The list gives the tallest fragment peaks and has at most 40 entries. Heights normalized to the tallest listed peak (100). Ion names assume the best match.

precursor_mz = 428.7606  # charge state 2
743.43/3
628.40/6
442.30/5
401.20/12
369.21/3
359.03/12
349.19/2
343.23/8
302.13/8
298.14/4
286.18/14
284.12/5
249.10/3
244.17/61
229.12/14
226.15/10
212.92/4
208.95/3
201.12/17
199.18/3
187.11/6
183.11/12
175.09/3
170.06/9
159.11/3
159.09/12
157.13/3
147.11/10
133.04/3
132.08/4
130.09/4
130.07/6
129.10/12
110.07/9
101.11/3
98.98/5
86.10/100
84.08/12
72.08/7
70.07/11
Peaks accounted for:
- y1 +K, 147.11
- y2 +P, 244.17
- y3 +V, 343.23
- y4 +V, 442.30
- y6 +SV, 628.40
- y7 +D, 743.43
- b2 +LD, 229.12
- y1-H2O, 129.10
- y1-NH3, 130.09
- y2-H2O, 226.15
- b3-H2O, 298.14
- a2, 201.12
- internal SV-CO, 159.11
- internal SV, 187.11
- internal DSV-H2O, 284.12
- internal SVV, 286.18
- internal DSV, 302.13
- internal DSVV, 401.20
- P immonium, 70.07
- V immonium, 72.08
- K-NH3 immonium, 84.08
- L/I immonium, 86.10
- K immonium, 101.11
Interpretation: LDSVVVPK
Reliability: 99%
Not ruled out: none
Calculated mass: 855.5066 Da
Share of listed intensity explained: 78%
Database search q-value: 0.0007
From protein: Aminopeptidase (DPMN_193970, A0A9D3Y1E4)
Precursor neutral mass: 855.507 Da

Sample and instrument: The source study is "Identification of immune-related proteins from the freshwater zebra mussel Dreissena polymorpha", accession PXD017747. The analysed material came from Dreissena polymorpha. The peptides come from proteins digested with trypsin. Acquisition was done on Q Exactive HF.